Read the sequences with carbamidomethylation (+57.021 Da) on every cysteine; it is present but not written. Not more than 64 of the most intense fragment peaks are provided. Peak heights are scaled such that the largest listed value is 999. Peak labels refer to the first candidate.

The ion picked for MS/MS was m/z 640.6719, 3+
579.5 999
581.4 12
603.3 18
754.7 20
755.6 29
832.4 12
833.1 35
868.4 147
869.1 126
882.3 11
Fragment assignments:
755.6: y13++
868.4: y15++
579.5: y15+++
Call: LAPEQLVAVEGLHDLCR 0.60 / none of these 0.40
Precursor neutral mass: 1918.994 Da

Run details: The sample derives from Oryza sativa. Tryptic digests of cultured rice cell proteins, optionally fractionated by SCX or IEF; nanoLC-MS/MS on an LTQ Orbitrap hybrid ion trap-orbitrap. Sample details: material: undifferentiated cultured cells; extract: tryptic digest. Proteins were proteolysed with trypsin. Mass spectrometer used: LTQ Orbitrap. Expect fragment mass errors of up to 0.5 m/z.